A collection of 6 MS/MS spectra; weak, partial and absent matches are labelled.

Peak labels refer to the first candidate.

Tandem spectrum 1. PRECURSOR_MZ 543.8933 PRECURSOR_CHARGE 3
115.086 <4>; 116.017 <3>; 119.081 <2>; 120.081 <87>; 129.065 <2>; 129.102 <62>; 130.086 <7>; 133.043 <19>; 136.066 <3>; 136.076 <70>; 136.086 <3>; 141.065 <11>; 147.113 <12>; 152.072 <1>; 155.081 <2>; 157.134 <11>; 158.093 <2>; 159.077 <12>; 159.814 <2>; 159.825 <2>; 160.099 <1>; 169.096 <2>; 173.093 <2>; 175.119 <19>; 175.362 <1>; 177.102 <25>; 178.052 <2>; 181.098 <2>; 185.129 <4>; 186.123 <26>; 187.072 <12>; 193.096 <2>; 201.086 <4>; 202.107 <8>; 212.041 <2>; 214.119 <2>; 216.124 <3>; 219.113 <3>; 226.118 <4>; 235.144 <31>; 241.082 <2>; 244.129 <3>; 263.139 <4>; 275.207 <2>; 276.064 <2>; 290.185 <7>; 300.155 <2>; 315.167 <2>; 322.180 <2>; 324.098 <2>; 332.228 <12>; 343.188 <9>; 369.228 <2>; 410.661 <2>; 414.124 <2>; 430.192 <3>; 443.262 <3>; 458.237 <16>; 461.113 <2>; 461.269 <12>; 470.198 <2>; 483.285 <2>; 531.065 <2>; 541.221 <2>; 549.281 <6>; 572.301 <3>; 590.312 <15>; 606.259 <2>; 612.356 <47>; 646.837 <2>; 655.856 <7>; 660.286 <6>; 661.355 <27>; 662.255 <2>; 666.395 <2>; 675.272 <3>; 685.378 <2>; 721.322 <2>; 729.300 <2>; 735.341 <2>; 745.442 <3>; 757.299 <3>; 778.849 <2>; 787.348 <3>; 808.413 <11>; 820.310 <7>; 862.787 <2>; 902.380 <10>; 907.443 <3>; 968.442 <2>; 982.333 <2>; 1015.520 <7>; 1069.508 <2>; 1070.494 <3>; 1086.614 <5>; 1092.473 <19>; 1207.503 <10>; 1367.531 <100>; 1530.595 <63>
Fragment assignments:
  175.119 y1 +R
  549.281 y4 +TC[Carbamidomethyl]I
  735.341 y6 +GE
  1070.494 y9 +FST
  1207.503 y10 +D[Cation:Na]
  1367.531 y11 +C[Carbamidomethyl]
  1530.595 y12 +Y
  263.139 b2 +VY
  158.093 y1-NH3
  235.144 a2
  141.065 internal-TG-H2O
  159.077 internal-TG
  187.072 internal-GE
  324.098 internal-YC[Carbamidomethyl]
  461.113 internal-YC[Carbamidomethyl]D[Cation:Na]
  120.081 imm F
  133.043 imm C(cam)
  136.076 imm Y
Sequence: VYC[Carbamidomethyl]DFSTGETC[Carbamidomethyl]IR and a sodium ion in place of a proton (+21.982 Da), position not fixed by the fragments (0.90)
Taxon: Homo sapiens

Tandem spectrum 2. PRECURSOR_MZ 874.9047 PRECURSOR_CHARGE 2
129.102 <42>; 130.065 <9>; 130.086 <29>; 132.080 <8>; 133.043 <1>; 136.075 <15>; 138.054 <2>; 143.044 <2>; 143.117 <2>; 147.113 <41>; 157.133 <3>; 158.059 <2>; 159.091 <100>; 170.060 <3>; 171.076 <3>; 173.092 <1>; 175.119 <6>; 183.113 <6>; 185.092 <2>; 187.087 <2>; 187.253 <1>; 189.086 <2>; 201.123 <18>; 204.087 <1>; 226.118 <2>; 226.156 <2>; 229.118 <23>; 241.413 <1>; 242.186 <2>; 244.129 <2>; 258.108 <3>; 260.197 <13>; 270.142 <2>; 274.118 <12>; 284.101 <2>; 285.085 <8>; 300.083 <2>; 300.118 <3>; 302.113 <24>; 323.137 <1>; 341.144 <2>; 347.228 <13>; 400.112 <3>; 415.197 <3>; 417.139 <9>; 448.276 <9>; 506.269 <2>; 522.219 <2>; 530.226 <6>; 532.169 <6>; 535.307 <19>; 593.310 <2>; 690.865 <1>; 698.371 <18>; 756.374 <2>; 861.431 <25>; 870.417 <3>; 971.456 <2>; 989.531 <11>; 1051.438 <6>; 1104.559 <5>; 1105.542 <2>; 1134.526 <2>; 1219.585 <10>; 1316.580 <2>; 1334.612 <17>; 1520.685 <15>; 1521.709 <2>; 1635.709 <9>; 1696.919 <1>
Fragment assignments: -
Sequence: unassigned

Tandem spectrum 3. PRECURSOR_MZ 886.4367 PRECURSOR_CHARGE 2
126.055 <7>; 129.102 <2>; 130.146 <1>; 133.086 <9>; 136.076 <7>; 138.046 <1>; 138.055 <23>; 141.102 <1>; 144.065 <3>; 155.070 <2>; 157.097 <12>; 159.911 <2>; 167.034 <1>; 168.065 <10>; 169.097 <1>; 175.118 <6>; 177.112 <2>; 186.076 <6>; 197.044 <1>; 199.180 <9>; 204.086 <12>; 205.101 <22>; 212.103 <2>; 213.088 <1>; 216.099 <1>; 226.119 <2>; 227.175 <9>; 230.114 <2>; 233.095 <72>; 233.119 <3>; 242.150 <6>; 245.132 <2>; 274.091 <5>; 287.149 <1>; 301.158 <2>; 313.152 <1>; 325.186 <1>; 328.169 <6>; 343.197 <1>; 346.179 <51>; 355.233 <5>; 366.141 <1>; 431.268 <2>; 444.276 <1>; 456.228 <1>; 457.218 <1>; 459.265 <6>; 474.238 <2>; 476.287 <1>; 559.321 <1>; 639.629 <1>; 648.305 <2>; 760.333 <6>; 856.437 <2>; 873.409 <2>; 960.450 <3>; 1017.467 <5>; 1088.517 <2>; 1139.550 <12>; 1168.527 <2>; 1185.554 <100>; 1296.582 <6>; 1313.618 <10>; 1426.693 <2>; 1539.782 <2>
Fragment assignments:
  175.118 y1 +R
  760.333 y6
  873.409 y7 +L
  960.450 y8 +S
  1017.467 y9 +G
  1088.517 y10 +A
  1185.554 y11 +P
  1313.618 y12 +Q
  1426.693 y13 +L
  1539.782 y14 +L
  233.095 b2 +TM
  346.179 b3 +L
  459.265 b4 +L
  1168.527 y11-NH3
  1296.582 y12-NH3
  648.305 y12-H2O²⁺
  328.169 b3-H2O
  205.101 a2
  431.268 a4
  141.102 internal-PA-CO
  169.097 internal-PA
  199.180 internal-LL-CO
  216.099 internal-AGS
  226.119 internal-QP
  227.175 internal-LL
  242.150 internal-LQ
  245.132 internal-ML
  313.152 internal-PAGS
  355.233 internal-LLQ
  136.076 imm Y
Sequence: TMLLQPAGSLGS[Formyl]YSYR (0.45); alternatively TMLLQPAGSLGSYS[Formyl]YR (0.45)
These differ only in where the modification sits.
Taxon: Homo sapiens

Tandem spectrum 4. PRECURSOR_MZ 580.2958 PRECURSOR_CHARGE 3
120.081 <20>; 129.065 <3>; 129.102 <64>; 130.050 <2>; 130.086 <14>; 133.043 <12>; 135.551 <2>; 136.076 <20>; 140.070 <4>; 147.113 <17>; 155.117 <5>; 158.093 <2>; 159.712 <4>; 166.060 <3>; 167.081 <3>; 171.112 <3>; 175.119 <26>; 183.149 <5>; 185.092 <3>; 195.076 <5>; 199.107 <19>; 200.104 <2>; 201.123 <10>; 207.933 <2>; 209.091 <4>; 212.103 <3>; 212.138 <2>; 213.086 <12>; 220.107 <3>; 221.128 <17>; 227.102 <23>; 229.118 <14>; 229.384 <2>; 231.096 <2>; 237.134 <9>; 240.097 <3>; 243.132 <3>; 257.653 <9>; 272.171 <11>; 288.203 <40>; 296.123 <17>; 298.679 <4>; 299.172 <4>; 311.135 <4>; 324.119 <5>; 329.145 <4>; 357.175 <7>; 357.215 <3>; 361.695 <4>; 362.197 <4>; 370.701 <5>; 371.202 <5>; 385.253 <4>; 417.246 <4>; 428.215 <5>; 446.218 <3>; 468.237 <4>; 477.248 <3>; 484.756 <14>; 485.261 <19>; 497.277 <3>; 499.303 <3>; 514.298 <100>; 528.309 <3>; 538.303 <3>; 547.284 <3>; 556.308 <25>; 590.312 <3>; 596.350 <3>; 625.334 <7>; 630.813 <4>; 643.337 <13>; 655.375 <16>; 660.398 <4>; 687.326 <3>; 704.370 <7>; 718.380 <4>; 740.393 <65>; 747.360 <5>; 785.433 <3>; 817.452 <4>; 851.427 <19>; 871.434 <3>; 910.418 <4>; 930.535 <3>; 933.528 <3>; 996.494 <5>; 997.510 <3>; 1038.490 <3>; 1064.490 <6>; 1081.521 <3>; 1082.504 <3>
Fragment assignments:
  147.113 y1 +K
  199.107 y3²⁺ +SY
  468.237 y4 +A
  213.086 b2 +PD
  311.135 b5²⁺ +DHR
  129.102 y1-H2O
  130.086 y1-NH3
  547.284 y5-H2O
  704.370 y6-NH3
  195.076 b2-H2O
  185.092 a2
  136.076 imm Y
Sequence: PDDHRSRPGRPASYK (0.15); alternatively QAVEKALEEAN[Deamidated]DRHK (0.15); alternatively QAVEKALEEANDRHK with an M+1 precursor (0.05)

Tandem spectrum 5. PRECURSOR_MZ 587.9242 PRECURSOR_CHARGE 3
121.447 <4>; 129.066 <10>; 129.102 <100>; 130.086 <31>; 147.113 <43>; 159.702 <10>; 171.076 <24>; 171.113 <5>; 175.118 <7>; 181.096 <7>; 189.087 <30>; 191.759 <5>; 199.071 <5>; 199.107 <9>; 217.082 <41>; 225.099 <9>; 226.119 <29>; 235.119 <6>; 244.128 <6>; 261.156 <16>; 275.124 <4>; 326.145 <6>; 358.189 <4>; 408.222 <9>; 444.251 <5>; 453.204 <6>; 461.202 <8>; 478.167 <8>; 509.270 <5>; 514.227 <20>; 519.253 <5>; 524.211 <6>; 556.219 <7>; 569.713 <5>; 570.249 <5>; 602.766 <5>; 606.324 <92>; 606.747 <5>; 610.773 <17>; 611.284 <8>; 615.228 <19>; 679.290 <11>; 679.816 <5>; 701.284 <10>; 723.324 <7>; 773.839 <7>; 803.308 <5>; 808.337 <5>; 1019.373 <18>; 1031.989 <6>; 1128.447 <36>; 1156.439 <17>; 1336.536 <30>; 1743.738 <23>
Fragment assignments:
  147.113 y1 +K
  261.156 y2 +N
  408.222 y3 +F
  509.270 y4 +T
  606.324 y5 +P
  610.773 y10²⁺
  217.082 b2 +TD
  1019.373 b9
  1156.439 b10 +H
  808.337 b14²⁺
  129.102 y1-H2O
  130.086 y1-NH3
  244.128 y2-NH3
  199.071 b2-H2O
  524.211 b5-H2O
  569.713 b10-H2O²⁺
  1336.536 b12-H2O
  189.087 a2
  1128.447 a10
  171.113 internal-PT-CO
  181.096 internal-PT-H2O
  199.107 internal-PT
  225.099 internal-SH
  235.119 internal-HP
  275.124 internal-HH
  326.145 internal-TSH
  478.167 internal-HD[Dehydrated]QD
Sequence: TDTSHHD[Dehydrated]QDHPTFNK (0.45); alternatively TDTSHHDQD[Dehydrated]HPTFNK (0.45)
These differ only in where the modification sits.
Taxon: Homo sapiens

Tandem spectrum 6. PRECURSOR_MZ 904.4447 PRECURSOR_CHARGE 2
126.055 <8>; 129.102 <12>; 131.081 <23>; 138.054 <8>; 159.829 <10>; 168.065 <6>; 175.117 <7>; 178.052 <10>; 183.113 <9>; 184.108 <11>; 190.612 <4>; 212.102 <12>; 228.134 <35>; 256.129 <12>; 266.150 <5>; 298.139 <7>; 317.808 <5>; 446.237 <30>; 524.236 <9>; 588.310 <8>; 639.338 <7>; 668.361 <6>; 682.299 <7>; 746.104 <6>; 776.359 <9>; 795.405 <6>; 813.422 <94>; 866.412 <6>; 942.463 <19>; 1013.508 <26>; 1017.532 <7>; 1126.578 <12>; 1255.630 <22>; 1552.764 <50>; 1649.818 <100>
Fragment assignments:
  446.237 y5
  588.310 y7 +AA
  813.422 y9 +PQ
  942.463 y10 +E
  1013.508 y11 +A
  1126.578 y12 +L
  1255.630 y13 +E
  1552.764 y16 +PAE
  1649.818 y17 +P
  256.129 b2 +[Carbamidomethyl]-TP
  682.299 b6
  129.102 y1-H2O
  131.081 a1
  228.134 a2
  266.150 internal-PPA
  298.139 internal-PAE
  524.236 internal-PPAEE
Sequence: [Carbamidomethyl]-TPPAEELAEPQAAGGGQK (0.70)

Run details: Species sampled: Homo sapiens. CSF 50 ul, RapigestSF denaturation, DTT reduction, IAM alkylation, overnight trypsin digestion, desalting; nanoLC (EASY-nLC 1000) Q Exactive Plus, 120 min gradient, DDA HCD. The digesting enzyme was trypsin. Multiply charged fragments may be listed at their singly charged m/z, since the data were charge-deconvoluted.